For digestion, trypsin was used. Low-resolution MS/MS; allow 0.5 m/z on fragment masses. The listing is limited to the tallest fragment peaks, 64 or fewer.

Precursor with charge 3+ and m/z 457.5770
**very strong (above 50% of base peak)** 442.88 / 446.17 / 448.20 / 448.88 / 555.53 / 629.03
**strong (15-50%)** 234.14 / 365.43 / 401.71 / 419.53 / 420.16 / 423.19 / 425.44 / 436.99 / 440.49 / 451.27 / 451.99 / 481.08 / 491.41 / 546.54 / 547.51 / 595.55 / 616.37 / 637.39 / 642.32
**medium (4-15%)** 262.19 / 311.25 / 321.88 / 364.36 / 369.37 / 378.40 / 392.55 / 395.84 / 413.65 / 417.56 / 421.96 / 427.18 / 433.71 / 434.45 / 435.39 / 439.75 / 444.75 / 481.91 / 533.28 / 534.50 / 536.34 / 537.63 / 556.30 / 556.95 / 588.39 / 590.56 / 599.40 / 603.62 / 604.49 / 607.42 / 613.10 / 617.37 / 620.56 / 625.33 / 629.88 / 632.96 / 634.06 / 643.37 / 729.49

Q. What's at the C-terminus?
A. That is lysine (K).

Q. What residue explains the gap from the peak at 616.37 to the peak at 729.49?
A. Delta = 113.12; match: leucine or isoleucine (L/I) (residue mass 113.08).

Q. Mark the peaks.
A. 555.53 is y9++, 629.03 is y10++, 616.37 is y5+, 451.99 is p-H2O+++, 365.43 is y6++, 491.41 is y8++, 642.32 is b5+, 234.14 is a2+, 617.37 is y5+ M+1, 613.10 is b10++, 433.71 is y7++, 378.40 is b6++, 435.39 is b7++, 262.19 is b2+, 643.37 is b5+ M+1, 729.49 is y6+

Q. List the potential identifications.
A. NFKDHINQNLK
Probability correct: 99%

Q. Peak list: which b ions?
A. b2, b5, b6, b7 and b10.